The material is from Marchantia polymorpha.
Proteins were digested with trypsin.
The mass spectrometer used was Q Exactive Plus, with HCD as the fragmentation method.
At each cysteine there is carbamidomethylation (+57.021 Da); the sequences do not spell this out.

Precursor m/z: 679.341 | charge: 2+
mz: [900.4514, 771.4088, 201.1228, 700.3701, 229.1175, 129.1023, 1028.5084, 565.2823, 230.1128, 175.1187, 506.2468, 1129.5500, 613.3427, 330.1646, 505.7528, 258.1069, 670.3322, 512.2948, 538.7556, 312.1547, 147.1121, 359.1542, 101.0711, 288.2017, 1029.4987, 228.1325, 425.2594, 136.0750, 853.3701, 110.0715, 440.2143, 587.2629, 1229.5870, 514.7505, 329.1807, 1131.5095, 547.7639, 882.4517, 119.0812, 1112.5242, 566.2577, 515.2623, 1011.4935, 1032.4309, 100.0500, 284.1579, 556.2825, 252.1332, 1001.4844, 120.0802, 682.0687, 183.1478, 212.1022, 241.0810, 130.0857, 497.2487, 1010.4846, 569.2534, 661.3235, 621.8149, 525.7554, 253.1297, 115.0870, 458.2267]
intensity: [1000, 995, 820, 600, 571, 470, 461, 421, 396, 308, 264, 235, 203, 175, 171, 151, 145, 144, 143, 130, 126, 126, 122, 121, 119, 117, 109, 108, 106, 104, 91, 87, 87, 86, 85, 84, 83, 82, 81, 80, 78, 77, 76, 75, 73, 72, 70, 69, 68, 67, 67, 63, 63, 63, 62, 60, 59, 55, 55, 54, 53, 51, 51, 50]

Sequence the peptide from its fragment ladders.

The 2+ precursor ion, m/z 679.341, has neutral mass 1356.667 Da.

y series, reading in from the C-terminus, initial value water plus a proton (19.018):
y1 175.1187: +156.1009 = R
y2 288.2017: +113.0830 = L/I
y3 425.2594: +137.0577 = H
y4 512.2948: +87.0354 = S
y5 613.3427: +101.0479 = T
y6 700.3701: +87.0274 = S
y7 771.4088: +71.0387 = A
y8 900.4514: +129.0426 = E
y9 1028.5084: +128.0570 = Q
y10 1129.5500: +101.0416 = T
MH+ - last y ion: 228.12 = tentatively D + L/I, or E + V, order unknown

From a start of one proton (1.007), the b ions read from the N-terminal end:
b2 229.1175: +228.1102 = tentatively D + L/I, or E + V, or M + P, order unknown
b3 330.1646: +101.0471 = T
b4 458.2267: +128.0621 = Q
b5 587.2629: +129.0362 = E

These steps get as far as [228.1102 Da]TQEASTSHLR, leaving the gaps open. L is written for L/I.

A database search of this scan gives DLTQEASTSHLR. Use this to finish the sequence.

Gap 228.1102 -> DL (228.111)
Total: 1356.663 Da calculated, 1356.667 Da from the precursor.

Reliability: firm
Fragment assignments:
  101.0711 imm Q
  110.0715 imm H
  175.1187 y1
  201.1228 a2
  212.1022 int(TQ-H2O)
  229.1175 b2
  230.1128 int(TQ)
  258.1069 int(QE)
  288.2017 y2
  312.1547 b3-H2O
  330.1646 b3
  359.1542 int(TQE)
  425.2594 y3
  440.2143 b4-H2O
  458.2267 b4
  505.7528 y9-H2O++
  506.2468 y9-NH3++
  512.2948 y4
  514.7505 y9++
  556.2825 y10-H2O++
  565.2823 y10++
  569.2534 b5-H2O
  587.2629 b5
  613.3427 y5
  621.8149 y11++
  670.3322 precursor-H2O++
  700.3701 y6
  771.4088 y7
  882.4517 y8-H2O
  900.4514 y8
  1010.4846 y9-H2O
  1011.4935 y9-NH3
  1028.5084 y9
  1112.5242 y10-NH3
  1129.5500 y10